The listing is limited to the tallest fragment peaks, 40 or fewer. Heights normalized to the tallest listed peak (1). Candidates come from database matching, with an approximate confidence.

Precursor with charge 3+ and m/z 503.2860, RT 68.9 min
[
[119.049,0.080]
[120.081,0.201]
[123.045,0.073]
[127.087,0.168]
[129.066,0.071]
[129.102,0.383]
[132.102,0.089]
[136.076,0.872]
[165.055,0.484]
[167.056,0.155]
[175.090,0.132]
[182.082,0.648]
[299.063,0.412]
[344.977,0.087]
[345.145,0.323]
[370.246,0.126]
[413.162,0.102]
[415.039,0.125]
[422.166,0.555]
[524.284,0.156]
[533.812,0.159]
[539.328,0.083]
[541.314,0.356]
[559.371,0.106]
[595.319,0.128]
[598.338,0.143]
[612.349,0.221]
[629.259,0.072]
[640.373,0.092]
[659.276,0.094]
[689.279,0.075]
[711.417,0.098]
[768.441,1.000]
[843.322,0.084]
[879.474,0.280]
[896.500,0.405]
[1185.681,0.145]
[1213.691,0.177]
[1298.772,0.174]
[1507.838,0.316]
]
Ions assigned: 120.081 -> F immonium, 129.066 -> internal GA, 136.076 -> Y immonium, 182.082 -> y1, 370.246 -> b3, 524.284 -> b5-NH3, 533.812 -> b10++, 541.314 -> b5, 595.319 -> b6-NH3, 598.338 -> y4, 612.349 -> b6, 711.417 -> y5, 768.441 -> y6, 879.474 -> y7-NH3, 896.500 -> y7, 1185.681 -> a11, 1213.691 -> b11, 1507.838 -> parent
Top hit: KIQNGAQGIRFIY, probability 0.99
Formula: C69H110N20O18
Calculated mass: 1506.8307 Da
Error: +3.6 ppm
Backbone bonds with an ion: 9 of 12
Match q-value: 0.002
Protein match: Heterogeneous nuclear ribonucleoprotein H (HNRNPH1, P31943)
Residues: 35-47
Species: Homo sapiens
Order not fixed by the main ion series: K1-Q3, N4-G5

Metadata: In terms of species, the sample is from Homo sapiens. Recorded for this sample: extract: MHC class I immunoprecipitated peptides. The peptides were not produced by a protease digestion step. Measured on orbitrap.